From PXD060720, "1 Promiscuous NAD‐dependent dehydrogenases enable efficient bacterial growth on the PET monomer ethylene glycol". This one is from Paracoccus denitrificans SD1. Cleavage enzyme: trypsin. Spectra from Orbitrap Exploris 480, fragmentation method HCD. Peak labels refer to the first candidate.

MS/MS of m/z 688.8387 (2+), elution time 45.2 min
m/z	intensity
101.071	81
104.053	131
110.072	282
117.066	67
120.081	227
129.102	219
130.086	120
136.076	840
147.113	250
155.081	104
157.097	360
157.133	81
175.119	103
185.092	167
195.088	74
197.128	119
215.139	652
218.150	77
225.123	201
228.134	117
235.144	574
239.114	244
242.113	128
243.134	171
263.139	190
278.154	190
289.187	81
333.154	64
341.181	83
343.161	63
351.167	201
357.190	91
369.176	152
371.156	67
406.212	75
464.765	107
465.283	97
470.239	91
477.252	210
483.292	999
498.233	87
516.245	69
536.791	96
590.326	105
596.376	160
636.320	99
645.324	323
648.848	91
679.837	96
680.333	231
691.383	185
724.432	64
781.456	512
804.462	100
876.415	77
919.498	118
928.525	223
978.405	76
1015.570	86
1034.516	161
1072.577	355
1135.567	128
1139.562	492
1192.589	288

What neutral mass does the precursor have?
1375.663 Da, where the mass equals 2 times (m/z − 1.00728).

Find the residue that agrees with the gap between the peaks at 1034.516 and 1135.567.
A difference of 101.051 is observed; it matches threonine (T), residue mass 101.048.

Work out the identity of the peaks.
147.113 [y1+ +K]; 278.154 [y2+ +M]; 406.212 [y3+ +Q]; 477.252 [y4+ +A]; 691.383 [y6+ +TI]; 804.462 [y7+ +L]; 919.498 [y8+ +D]; 1034.516 [y9+ +D]; 1135.567 [y10+ +T]; 1192.589 [y11+ +G]; 645.324 [y12++ +P]; 185.092 [b2+ +SP]; 242.113 [b3+ +G]; 343.161 [b4+ +T]; 129.102 [y1-H2O+]; 130.086 [y1-NH3+]; 636.320 [y12-H2O++]; 157.097 [a2+]; 679.837 [prec-H2O++]; 680.333 [prec-NH3++]; 371.156 [PGTD internal]; 101.071 [imm Q]; 104.053 [imm M]

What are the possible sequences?
SPGTDDLTIAQMK (confident)

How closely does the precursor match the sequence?
Referenced to the computed m/z of 688.8399, the error is -1.8 ppm.